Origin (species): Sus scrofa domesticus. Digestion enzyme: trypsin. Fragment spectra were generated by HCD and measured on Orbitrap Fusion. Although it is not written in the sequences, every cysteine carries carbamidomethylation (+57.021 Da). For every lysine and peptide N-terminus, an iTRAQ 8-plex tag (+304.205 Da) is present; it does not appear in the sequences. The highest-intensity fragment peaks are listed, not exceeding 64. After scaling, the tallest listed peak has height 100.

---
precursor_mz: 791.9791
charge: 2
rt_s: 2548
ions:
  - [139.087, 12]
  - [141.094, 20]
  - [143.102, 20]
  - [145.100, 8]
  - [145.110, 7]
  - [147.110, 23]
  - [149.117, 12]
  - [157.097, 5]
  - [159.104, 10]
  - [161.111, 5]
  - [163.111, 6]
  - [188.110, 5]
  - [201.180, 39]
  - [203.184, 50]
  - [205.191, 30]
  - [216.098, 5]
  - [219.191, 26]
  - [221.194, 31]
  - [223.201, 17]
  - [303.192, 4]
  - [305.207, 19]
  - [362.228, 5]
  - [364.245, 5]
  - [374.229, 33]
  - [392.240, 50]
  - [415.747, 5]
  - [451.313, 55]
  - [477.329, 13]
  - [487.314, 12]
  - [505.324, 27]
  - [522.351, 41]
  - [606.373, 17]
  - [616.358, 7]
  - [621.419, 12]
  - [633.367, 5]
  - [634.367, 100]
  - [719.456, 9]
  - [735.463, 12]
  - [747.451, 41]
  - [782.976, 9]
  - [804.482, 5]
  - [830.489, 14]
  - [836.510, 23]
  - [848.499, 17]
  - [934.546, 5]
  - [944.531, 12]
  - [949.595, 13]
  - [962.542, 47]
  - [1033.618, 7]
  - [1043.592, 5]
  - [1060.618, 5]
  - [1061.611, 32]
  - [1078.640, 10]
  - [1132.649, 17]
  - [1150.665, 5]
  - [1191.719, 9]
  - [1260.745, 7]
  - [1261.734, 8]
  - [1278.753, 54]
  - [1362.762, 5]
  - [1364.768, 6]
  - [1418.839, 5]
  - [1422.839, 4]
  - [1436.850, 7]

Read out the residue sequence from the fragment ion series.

Precursor (2+) at m/z 791.9791: neutral mass 1581.944 Da.

The y ladder begins at 19.018 (water plus a proton) and is read from the C-terminus:
y1 451.313: +432.295 = K(+304.21)
y2 522.351: +71.038 = A
y3 621.419: +99.068 = V
y4 735.463: +114.044 = N
y5 836.510: +101.047 = T
y6 949.595: +113.085 = L/I
y7 1078.640: +129.045 = E
y8 1191.719: +113.079 = L/I
Spacing between the final y ion and MH+: 391.23 = S with the terminal +304.21

b fragments, read from the N-terminus, starting with one proton (1.007):
b1 392.240: +391.233 = S with the terminal +304.21
b2 505.324: +113.084 = L/I
b3 634.367: +129.043 = E
b4 747.451: +113.084 = L/I
b5 848.499: +101.048 = T
b6 962.542: +114.043 = N
b7 1061.611: +99.069 = V
b8 1132.649: +71.038 = A
What remains between the final b ion and the whole peptide (MH+, less water)? 432.29 = K(+304.21)

The assignment is SLEITNVAK, and calculation gives its mass as 1581.955 Da. Telling L from I takes more than these masses.

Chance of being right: 99%
Assignments: 451.313 is y1, 522.351 is y2, 621.419 is y3, 735.463 is y4, 836.510 is y5, 949.595 is y6, 1078.640 is y7, 1191.719 is y8, 392.240 is b1, 505.324 is b2, 634.367 is b3, 747.451 is b4, 848.499 is b5, 962.542 is b6, 1061.611 is b7, 1132.649 is b8, 1060.618 is y7-H2O, 487.314 is b2-H2O, 616.358 is b3-H2O, 830.489 is b5-H2O, 944.531 is b6-H2O, 1043.592 is b7-H2O, 364.245 is a1, 477.329 is a2, 606.373 is a3, 719.456 is a4, 934.546 is a6, 1033.618 is a7, 782.976 is prec-H2O++, 216.098 is int. TN